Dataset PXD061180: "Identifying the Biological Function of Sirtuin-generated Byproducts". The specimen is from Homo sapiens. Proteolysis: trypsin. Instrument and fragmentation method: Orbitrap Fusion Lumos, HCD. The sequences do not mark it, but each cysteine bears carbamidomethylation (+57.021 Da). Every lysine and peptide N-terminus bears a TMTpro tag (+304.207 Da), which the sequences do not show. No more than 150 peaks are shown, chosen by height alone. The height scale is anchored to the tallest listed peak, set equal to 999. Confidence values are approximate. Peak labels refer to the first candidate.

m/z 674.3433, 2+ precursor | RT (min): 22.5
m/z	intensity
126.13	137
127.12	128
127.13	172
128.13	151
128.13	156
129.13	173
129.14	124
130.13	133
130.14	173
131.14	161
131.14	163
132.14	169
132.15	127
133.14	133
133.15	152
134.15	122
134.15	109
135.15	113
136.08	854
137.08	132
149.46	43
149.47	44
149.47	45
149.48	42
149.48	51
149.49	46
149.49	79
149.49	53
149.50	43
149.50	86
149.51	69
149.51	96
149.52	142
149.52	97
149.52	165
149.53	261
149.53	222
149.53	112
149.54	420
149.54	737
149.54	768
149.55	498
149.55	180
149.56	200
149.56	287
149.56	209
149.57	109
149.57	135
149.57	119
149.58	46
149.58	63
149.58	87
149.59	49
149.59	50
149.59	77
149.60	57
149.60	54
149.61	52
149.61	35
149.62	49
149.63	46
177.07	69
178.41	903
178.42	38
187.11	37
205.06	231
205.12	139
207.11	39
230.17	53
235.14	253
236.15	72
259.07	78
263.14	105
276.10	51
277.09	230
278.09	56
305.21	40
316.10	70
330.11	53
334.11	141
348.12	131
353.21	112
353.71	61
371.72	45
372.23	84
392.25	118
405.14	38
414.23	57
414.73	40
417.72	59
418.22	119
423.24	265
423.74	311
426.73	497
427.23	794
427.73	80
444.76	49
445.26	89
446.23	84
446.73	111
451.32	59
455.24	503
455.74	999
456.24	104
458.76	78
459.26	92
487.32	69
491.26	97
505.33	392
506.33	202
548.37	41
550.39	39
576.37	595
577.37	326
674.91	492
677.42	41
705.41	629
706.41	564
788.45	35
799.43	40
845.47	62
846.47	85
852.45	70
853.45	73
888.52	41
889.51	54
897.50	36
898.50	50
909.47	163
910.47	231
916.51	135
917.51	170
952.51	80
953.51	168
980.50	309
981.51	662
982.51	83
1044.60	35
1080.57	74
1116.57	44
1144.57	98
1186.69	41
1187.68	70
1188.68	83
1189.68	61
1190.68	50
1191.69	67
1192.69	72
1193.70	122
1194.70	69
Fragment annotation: [(205.12, "y2"), (392.25, "b1"), (505.33, "b2"), (576.37, "b3"), (705.41, "b4"), (852.45, "b5"), (909.47, "b6"), (980.50, "b7"), (187.11, "y2-18"), (487.32, "b2-18"), (788.45, "b5-64"), (845.47, "b6-64"), (916.51, "b7-64"), (548.37, "a3"), (677.42, "a4"), (952.51, "a7"), (136.08, "imm. Y"), (305.21, "tag ion"), (126.13, "reporter"), (127.12, "reporter"), (127.13, "reporter"), (128.13, "reporter"), (128.13, "reporter"), (129.13, "reporter"), (129.14, "reporter"), (130.13, "reporter"), (130.14, "reporter"), (131.14, "reporter"), (131.14, "reporter"), (132.14, "reporter"), (132.15, "reporter"), (133.14, "reporter"), (133.15, "reporter"), (134.15, "reporter"), (134.15, "reporter"), (135.15, "reporter"), (137.08, "imm. Y isotope"), (506.33, "b2 isotope"), (577.37, "b3 isotope"), (706.41, "b4 isotope"), (853.45, "b5 isotope")]
Suggested sequence: SIAEM[Oxidation]GAYVS
Est. probability: 0.99
Close rivals: none
Modified residues: oxidation on M5; Calculated mass: 1346.6713 Da; Precursor error: +0.6 ppm; Share of listed intensity explained: 32%; Cleavages seen: 8 of 9; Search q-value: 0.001; Source protein: Eukaryotic translation initiation factor 2 subunit 1 (EIF2S1, P05198); Protein positions: 26-35; Neutral mass: 1346.672 Da; Specificity: one end was not made by the enzyme